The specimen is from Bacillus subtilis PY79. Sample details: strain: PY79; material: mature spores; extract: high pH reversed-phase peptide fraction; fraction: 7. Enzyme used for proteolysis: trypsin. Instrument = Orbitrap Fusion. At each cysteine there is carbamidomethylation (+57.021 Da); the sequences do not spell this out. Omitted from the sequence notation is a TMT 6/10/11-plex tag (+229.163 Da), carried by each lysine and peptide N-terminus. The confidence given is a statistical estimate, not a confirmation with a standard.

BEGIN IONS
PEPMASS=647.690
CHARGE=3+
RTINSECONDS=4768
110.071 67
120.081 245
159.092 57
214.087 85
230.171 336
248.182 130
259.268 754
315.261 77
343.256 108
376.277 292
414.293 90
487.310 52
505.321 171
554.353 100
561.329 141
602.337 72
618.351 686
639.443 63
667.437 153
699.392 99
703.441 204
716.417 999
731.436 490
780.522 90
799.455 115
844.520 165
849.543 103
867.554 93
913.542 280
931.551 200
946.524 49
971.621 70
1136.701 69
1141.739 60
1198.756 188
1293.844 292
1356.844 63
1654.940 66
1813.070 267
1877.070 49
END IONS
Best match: IAM(ox)GLLSFM(ox)PNEK (confidence 99%)
Elemental formula: C81[13C]8H147N17[15N]2O24S2; Intensity explained: 69%; Bonds covered: 10 of 12; Measured neutral mass: 1940.048 Da
Ion assignments: 120.081: imm F | 230.171: intact tag | 315.261: a1 | 343.256: b1 | 376.277: y1 | 414.293: b2 | 487.310: y2-H2O | 505.321: y2 | 554.353: b4-CH4SO | 561.329: b3 | 602.337: y3-NH3 | 618.351: b4 | 667.437: b5-CH4SO | 699.392: y4-NH3 | 703.441: a5 | 716.417: y4 | 731.436: b5 | 780.522: b6-CH4SO | 799.455: y5-CH4SO | 844.520: b6 | 867.554: b7-CH4SO | 913.542: b7-H2O | 931.551: b7 | 946.524: y6-CH4SO